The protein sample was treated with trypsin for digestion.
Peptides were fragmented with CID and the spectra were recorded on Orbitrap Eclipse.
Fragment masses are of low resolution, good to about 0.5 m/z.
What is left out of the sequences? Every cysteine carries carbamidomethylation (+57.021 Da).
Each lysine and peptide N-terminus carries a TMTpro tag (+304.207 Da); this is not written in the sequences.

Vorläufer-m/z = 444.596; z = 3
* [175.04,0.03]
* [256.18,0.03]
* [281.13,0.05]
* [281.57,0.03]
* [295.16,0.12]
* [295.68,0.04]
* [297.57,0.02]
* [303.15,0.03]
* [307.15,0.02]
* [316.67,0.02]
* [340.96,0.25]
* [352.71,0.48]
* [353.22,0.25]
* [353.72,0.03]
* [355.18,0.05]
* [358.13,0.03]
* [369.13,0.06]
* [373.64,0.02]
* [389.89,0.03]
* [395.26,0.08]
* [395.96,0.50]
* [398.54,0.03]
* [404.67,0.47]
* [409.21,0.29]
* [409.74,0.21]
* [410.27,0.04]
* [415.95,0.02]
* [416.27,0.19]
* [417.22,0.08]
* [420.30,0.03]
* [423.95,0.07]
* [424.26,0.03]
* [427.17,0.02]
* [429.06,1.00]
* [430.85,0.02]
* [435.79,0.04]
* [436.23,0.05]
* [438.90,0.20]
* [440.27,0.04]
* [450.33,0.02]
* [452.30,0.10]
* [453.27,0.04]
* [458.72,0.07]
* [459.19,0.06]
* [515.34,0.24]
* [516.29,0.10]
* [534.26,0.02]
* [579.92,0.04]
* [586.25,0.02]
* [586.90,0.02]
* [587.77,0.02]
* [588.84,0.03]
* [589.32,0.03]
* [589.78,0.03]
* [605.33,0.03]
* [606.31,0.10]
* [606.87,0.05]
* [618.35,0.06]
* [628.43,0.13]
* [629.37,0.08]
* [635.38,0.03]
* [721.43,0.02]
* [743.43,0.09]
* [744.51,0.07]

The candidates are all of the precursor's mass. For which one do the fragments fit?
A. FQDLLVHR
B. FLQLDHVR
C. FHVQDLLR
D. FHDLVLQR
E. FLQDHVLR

D = FHDLVLQR. Matched b and y ion counts: 4 for A, 3 for B, 8 for C, 13 for D and 3 for E.

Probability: 0.99
Fragment matches: 352.71 -> b3++ | 409.21 -> b4++ | 515.34 -> y4 | 438.90 -> prec-H2O+++ | 416.27 -> y3 | 628.43 -> y5 | 295.16 -> b2++ | 516.29 -> y4 iso1 | 452.30 -> b1 | 743.43 -> y6 | 458.72 -> b5++ | 453.27 -> b1 iso1 | 175.04 -> y1 | 303.15 -> y2 | 589.32 -> b2 | 424.26 -> a1